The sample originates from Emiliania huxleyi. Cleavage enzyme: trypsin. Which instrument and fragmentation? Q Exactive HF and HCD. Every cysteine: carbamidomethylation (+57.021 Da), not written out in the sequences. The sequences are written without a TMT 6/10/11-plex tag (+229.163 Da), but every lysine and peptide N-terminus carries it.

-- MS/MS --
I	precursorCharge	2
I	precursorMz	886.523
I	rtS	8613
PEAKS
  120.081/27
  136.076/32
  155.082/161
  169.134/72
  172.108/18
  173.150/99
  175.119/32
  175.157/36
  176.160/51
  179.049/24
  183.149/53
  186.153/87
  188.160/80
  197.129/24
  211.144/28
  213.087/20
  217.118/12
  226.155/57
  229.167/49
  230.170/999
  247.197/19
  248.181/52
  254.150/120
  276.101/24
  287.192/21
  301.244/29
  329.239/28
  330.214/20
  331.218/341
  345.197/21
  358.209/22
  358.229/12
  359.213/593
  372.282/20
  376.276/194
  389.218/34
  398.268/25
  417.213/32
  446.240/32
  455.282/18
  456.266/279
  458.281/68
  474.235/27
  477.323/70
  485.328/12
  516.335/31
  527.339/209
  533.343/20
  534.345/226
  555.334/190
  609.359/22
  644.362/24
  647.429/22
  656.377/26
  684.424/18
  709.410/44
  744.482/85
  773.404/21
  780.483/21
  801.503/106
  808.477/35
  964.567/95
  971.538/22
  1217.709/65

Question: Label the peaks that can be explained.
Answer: whole tag 230.170; b1 359.213; a1 331.218; b2 456.266; y3 534.345; a3 527.339; y1 376.276; b3 555.334; internal PG 155.082; internal VPG 254.150; y6 801.503; y7 964.567; y5 744.482; internal PV-CO 169.134; y2 477.323; y10 1217.709; internal PI-CO 183.149; b5 709.410; b6 808.477; internal PGVY 417.213; imm. Y 136.076; y3-H2O 516.335; internal PI 211.144; internal PGVYG 474.235; internal PV 197.129; b7 971.538; y4 647.429; y10²⁺ 609.359; a6 780.483

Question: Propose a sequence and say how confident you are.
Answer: EPVPGVYGPIGTK
Assignment confidence: 99%

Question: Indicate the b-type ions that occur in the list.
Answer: b1, b2, b3, b5, b6 and b7.

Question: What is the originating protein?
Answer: Peptidyl-prolyl cis-trans isomerase (EMIHUDRAFT_205459, R1EID3), residues 136 to 148 (other genes whose proteins hold it: 1).

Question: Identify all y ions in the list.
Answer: y1, y2, y3, y4, y5, y6, y7 and y10.